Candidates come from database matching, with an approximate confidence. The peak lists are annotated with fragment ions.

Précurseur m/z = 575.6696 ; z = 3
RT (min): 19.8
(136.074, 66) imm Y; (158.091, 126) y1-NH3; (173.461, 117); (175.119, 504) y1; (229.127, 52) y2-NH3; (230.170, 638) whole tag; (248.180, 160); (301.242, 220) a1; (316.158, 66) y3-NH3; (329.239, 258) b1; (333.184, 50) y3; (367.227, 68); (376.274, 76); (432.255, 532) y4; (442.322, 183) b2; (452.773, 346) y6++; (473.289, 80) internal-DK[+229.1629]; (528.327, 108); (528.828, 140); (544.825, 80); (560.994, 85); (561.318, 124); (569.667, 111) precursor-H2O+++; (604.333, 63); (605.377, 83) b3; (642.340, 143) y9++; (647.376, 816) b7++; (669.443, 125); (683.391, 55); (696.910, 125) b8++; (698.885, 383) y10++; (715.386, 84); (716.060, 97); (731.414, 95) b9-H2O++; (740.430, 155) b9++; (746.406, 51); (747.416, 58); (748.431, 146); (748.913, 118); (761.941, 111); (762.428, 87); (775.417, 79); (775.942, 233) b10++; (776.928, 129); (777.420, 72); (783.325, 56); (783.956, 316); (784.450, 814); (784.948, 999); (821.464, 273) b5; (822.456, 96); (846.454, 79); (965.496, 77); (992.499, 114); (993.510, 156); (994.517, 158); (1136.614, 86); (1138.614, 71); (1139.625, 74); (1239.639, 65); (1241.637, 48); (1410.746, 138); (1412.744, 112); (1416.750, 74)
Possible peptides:
  [+229.1629]-VLYTDK[+229.1629]DVSAR - 0.99
Modified residues: a TMT 6/10/11-plex tag on the N-terminus and a TMT 6/10/11-plex tag on K6; Formula: C71[13C]8H131N17[15N]2O23; Theoretical neutral mass: 1723.9874 Da; Precursor mass error: -0.3 ppm; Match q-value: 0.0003; Neutral mass: 1723.987 Da; Residues whose order the peaks leave open: T4-D5, K6-D7

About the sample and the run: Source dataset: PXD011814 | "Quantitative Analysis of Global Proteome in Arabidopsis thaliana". Biological source: Arabidopsis thaliana. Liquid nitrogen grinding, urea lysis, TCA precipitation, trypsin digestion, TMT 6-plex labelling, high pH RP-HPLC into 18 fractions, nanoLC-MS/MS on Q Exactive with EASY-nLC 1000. Sample details: material: seedling. The digesting enzyme was trypsin. Instrument = Q Exactive; fragmentation = HCD.